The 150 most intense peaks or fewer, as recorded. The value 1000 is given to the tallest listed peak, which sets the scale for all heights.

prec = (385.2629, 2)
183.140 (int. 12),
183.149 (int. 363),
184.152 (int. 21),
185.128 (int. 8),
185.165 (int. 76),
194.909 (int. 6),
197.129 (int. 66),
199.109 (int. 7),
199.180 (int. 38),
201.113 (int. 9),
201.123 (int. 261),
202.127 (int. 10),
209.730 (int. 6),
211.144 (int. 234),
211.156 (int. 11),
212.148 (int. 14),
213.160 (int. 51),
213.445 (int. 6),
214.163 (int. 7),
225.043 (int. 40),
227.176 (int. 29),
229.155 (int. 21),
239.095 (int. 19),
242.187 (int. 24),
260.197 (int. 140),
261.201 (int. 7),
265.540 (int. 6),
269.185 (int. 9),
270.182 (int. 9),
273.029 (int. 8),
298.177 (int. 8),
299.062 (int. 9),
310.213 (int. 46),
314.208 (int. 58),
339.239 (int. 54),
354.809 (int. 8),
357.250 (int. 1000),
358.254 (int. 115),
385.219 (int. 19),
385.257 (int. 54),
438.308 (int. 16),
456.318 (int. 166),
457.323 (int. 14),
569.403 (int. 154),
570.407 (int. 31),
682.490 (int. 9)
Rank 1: SLLVPIK (high, 99%)
PTMs: none; Molecular formula: C37H68N8O9; Mass error: +0.4 ppm; Matched intensity: 92%; Backbone bonds with an ion: 5 of 6; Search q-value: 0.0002; Taxon: Chlorobaculum tepidum; Measured neutral mass: 768.511 Da; Stretches of unproven order: I6-K7
Marked peaks:
m/z 183.149: int. PI-CO
m/z 184.152: int. PI-CO isotope
m/z 185.165: int. LV-CO
m/z 197.129: int. VP
m/z 199.180: int. LL-CO
m/z 201.123: b2
m/z 202.127: b2 isotope
m/z 211.144: int. PI
m/z 212.148: int. PI isotope
m/z 213.160: int. LV
m/z 214.163: int. LV isotope
m/z 227.176: int. LL
m/z 242.187: y2-H2O
m/z 260.197: y2
m/z 261.201: y2 isotope
m/z 310.213: int. LVP
m/z 314.208: b3
m/z 339.239: y3-H2O
m/z 357.250: y3
m/z 358.254: y3 isotope
m/z 438.308: y4-H2O
m/z 456.318: y4
m/z 457.323: y4 isotope
m/z 569.403: y5
m/z 570.407: y5 isotope
m/z 682.490: y6

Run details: The material is from Chlorobaculum tepidum TLS. Label-free proteomics of the green sulfur bacterium Chlorobaculum tepidum at different metabolic states: sulfur production (10 h), start (20 h) and end (40 h) of sulfur consumption after incubation. Whole cell lysates and purified extracellular sulfur globules were analysed. Experimental condition: material: extracellular sulfur globules; time: 40 hours post incubation. The proteins underwent trypsin digestion. Fragmentation was carried out by HCD.